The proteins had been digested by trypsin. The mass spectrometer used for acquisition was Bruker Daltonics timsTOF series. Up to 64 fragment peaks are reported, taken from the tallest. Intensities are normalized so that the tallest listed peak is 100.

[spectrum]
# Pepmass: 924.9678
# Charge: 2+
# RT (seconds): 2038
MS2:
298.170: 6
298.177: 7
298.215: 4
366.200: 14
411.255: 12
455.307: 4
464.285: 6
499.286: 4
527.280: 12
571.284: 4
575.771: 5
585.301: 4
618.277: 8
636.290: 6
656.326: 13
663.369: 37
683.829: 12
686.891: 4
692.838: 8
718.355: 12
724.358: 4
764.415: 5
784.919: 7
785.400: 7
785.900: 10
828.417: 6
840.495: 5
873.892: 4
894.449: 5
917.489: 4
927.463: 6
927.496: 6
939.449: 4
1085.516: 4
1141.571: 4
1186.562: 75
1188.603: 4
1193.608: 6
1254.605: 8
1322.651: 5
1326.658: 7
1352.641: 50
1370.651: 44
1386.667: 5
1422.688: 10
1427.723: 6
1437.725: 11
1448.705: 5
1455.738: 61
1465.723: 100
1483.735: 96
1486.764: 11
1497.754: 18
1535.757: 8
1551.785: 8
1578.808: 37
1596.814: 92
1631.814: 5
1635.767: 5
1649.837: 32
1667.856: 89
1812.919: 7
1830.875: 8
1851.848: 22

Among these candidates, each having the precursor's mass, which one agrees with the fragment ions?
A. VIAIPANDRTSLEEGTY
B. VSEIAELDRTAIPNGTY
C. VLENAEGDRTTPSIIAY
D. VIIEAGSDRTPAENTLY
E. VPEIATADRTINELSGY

C. Looking at matched b and y ions, we get 1 for A, 1 for B, 13 for C, 2 for D and 1 for E.

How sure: very strong
Annotation: 366.200 y3, 663.369 y6, 764.415 y7, 1193.608 y11, 1322.651 y12, 527.280 b5, 656.326 b6, 1085.516 b10, 1186.562 b11, 1370.651 b13, 1483.735 b14, 1596.814 b15, 1667.856 b16, 1352.641 b13-H2O, 1465.723 b14-H2O, 1578.808 b15-H2O, 1649.837 b16-H2O, 499.286 a5, 1455.738 a14, 298.177 internal PSI, 411.255 internal PSII